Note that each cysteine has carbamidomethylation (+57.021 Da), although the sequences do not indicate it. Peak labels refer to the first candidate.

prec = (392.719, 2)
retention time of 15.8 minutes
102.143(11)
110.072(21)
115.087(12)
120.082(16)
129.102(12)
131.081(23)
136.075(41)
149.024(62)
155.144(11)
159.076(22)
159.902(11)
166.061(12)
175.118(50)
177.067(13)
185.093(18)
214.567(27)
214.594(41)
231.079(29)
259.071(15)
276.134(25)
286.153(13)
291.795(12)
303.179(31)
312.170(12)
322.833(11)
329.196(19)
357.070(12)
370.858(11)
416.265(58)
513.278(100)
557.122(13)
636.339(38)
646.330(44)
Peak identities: 131.081 = a2 | 159.076 = b2 | 175.118 = y1 | 312.170 = y3-NH3 | 329.196 = y3 | 513.278 = y5
Possible sequences: {"SALPSPGR": 0.85, "other": 0.15}
Chemical formula: C33H57N11O11
Calculated mass: 783.4239 Da
Intensity explained: 27%
Bond coverage: 4 of 7
Protein's organism: Mycobacterium tuberculosis
Neutral mass: 783.423 Da
Residues the ladder does not order: S1-A2, P4-S5, P6-G7

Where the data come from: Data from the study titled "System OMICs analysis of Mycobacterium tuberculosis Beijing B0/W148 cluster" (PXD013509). Derived from Mycobacterium tuberculosis. enzyme=trypsin. Instrument = Q Exactive.